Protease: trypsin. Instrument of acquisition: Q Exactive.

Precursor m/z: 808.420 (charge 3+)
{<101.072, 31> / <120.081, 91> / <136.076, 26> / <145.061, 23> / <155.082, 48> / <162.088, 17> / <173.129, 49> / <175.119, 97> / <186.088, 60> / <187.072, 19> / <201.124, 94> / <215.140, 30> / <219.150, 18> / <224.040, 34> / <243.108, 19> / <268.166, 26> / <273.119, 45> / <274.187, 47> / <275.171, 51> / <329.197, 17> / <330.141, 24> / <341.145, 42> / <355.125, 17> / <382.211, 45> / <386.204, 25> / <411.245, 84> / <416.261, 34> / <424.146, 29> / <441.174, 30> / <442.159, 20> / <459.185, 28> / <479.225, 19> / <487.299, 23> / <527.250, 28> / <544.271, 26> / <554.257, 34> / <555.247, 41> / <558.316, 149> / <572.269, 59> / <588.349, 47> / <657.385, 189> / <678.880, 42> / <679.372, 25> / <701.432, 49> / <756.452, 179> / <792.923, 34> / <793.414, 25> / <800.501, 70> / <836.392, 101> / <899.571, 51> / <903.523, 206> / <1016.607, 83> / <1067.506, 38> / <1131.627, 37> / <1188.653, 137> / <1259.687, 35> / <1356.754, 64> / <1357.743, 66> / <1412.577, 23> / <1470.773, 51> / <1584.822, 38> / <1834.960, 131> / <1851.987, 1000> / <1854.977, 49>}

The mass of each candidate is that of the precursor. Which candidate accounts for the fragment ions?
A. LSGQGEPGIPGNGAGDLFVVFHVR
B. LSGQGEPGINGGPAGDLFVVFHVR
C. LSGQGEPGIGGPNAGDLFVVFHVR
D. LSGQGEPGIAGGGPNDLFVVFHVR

Chosen: B (LSGQGEPGINGGPAGDLFVVFHVR).

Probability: 0.99
Marked peaks: 175.119 (y1+); 274.187 (y2+); 411.245 (y3+); 558.316 (y4+); 657.385 (y5+); 329.197 (y5++); 756.452 (y6+); 903.523 (y7+); 1016.607 (y8+); 1131.627 (y9+); 1188.653 (y10+); 1259.687 (y11+); 1356.754 (y12+); 678.880 (y12++); 1470.773 (y14+); 1584.822 (y15+); 792.923 (y15++); 1851.987 (y18+); 201.124 (b2+); 386.204 (b4+); 572.269 (b6+); 1067.506 (b12+); 1834.960 (y18-NH3+); 554.257 (b6-H2O+); 555.247 (b6-NH3+); 173.129 (a2+); 544.271 (a6+); 145.061 (int. SG); 155.082 (int. PG); 186.088 (int. GQ); 187.072 (int. GE); 243.108 (int. GQG); 268.166 (int. PGI); 273.119 (int. SGQ); 330.141 (int. SGQG); 341.145 (int. GEPG); 382.211 (int. PGIN); 101.072 (imm. Q); 120.081 (imm. F)